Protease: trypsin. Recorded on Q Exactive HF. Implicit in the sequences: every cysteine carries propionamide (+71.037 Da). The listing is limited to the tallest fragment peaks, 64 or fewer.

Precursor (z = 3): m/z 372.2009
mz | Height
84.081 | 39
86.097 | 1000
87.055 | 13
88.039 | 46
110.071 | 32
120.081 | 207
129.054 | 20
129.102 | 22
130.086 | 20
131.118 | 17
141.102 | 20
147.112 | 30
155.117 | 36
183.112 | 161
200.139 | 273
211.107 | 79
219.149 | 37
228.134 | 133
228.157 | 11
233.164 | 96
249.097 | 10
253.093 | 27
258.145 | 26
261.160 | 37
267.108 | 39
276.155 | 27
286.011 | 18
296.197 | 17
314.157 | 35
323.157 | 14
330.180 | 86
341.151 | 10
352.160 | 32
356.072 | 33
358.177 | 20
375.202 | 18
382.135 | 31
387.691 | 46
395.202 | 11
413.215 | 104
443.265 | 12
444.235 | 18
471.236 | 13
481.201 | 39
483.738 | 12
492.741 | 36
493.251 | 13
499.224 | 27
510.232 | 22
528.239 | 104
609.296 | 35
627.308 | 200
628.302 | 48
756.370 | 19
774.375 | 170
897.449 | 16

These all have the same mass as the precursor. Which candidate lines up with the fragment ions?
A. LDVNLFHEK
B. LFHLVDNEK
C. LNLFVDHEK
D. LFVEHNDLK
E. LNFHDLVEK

C, LNLFVDHEK.

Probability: 0.99
Explained peaks:
ion	m/z
Imm-K-NH3	84.081
Imm-L/I	86.097
Imm-N	87.055
Imm-D	88.039
Imm-H	110.071
Imm-F	120.081
y1-H2O	129.102
y1-NH3	130.086
y1	147.112
a2	200.139
b2-NH3	211.107
b2	228.134
internal LF-CO	233.164
internal HE-H2O	249.097
internal DH	253.093
y2-H2O	258.145
internal LF	261.160
internal HE	267.108
y2	276.155
y5++	314.157
internal VDH	352.160
internal NLF	375.202
internal DHE	382.135
y6++	387.691
y3-H2O	395.202
y3	413.215
y7++	444.235
internal VDHE	481.201
y8-NH3++	492.741
y4-H2O	510.232
y4	528.239
y5-H2O	609.296
y5	627.308
y6-H2O	756.370
y6	774.375